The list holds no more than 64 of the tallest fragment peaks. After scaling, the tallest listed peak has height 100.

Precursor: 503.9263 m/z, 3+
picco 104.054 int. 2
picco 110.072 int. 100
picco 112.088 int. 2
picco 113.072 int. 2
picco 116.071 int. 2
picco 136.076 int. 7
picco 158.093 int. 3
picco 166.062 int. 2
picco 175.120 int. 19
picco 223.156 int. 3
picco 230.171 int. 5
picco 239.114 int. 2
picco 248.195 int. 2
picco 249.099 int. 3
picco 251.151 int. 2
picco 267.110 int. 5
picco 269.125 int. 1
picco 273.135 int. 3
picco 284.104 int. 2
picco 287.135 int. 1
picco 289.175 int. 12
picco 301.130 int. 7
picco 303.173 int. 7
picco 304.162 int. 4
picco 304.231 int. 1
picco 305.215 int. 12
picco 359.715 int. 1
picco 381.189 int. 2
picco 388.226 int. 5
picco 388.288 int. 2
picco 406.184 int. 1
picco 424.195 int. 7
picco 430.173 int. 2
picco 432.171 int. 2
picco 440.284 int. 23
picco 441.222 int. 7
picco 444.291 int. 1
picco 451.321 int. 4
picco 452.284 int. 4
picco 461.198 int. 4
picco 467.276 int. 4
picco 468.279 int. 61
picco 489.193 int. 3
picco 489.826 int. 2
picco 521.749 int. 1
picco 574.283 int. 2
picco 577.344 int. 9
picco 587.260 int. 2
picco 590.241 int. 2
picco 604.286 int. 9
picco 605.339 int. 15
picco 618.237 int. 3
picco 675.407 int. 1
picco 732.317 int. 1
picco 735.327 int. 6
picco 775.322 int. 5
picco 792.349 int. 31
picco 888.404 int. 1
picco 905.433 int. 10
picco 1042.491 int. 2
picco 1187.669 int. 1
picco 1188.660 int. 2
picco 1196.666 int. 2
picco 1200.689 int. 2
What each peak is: 175.120 -> y1 | 304.162 -> y2 | 441.222 -> y3 | 604.286 -> y4 | 735.327 -> y5 | 792.349 -> y6 | 905.433 -> y7 | 1042.491 -> y8 | 521.749 -> y8++ | 468.279 -> b1 | 605.339 -> b2 | 303.173 -> b2++ | 359.715 -> b3++ | 388.226 -> b4++ | 158.093 -> y1-NH3 | 287.135 -> y2-NH3 | 424.195 -> y3-NH3 | 587.260 -> y4-NH3 | 775.322 -> y6-NH3 | 888.404 -> y7-NH3 | 440.284 -> a1 | 577.344 -> a2 | 223.156 -> internal HL-CO | 239.114 -> internal HE-CO | 249.099 -> internal HE-H2O | 251.151 -> internal HL | 267.110 -> internal HE | 273.135 -> internal YH-CO | 301.130 -> internal YH | 430.173 -> internal YHE | 432.171 -> internal MYH | 489.193 -> internal GMYH | 104.054 -> Imm-M | 110.072 -> Imm-H | 112.088 -> Imm-R-NH3 | 136.076 -> Imm-Y | 305.215 -> cleaved tag
Sequences that fit: {"(+304.21)-YHLGMYHER": "secure, 99%"}
Calculated monoisotopic mass: 1508.7519 Da; Intensity explained: 85%; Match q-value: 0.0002; Source protein: 2-oxoglutarate dehydrogenase-like, mitochondrial (Ogdhl, E9Q7L0); Measured neutral mass: 1508.757 Da; Order not shown by the fragments: none

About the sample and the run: organism=Mus musculus. The study examines how protein solubility changes in mouse heart tissue with aging, profiling soluble and insoluble protein fractions. Samples from different ages were labeled with 18-plex TMT, pooled and fractionated, so each run holds all conditions. Proteolysis: trypsin. Fragmentation by HCD; spectra measured on Q Exactive HF.